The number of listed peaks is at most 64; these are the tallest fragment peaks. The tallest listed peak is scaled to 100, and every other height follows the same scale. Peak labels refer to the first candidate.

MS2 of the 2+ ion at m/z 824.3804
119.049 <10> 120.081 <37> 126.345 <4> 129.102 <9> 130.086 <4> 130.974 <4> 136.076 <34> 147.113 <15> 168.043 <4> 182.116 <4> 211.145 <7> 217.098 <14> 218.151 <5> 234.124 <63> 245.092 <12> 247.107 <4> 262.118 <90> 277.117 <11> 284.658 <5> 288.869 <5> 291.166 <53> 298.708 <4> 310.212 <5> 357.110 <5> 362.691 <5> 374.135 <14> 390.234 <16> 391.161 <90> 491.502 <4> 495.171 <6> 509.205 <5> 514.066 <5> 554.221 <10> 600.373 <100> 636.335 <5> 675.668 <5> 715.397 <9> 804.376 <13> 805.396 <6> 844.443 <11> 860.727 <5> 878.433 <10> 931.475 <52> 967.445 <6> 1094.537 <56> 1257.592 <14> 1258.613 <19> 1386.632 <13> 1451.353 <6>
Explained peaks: 147.11 (y1 +K), 291.17 (y3 +SG), 390.23 (y4 +V), 600.37 (y6 +PL), 715.40 (y7 +D), 844.44 (y8 +E), 931.48 (y9 +S), 1094.54 (y10 +Y), 1257.59 (y11 +Y), 1386.63 (y12 +E), 262.12 (b2 +NF), 391.16 (b3 +E), 554.22 (b4 +Y), 129.10 (y1-H2O), 130.09 (y1-NH3), 245.09 (b2-NH3), 374.14 (b3-NH3), 234.12 (a2), 211.15 (internal-PL), 277.12 (internal-FE), 310.21 (internal-PLV), 495.17 (internal-YSED), 120.08 (F immonium), 136.08 (Y immonium)
Rank 1: NFEYYSEDPLVSGK
Estimated confidence: 99%
Other possibilities: none
Mass error: -0.1 ppm
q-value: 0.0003
Protein: Beta-glucosidase (SAMN05444388_104193, A0A1M5MJ24)
Protein positions: 200-213

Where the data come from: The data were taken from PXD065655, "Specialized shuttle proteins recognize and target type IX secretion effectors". This sample is of Flavobacterium johnsoniae origin. Conditions of this sample: strain: CJ1827 (streptomycin-resistant derivative of ATCC 17061); material: cell lysate; medium: Casitone Yeast Extract (CYE); extract: anti-GFP co-immunoprecipitation after DSSO cross-linking. Digestion of the proteins employed trypsin. The experiment used Q Exactive Plus as its mass spectrometer. Multiply charged fragments may be listed at their singly charged m/z, since the data were charge-deconvoluted.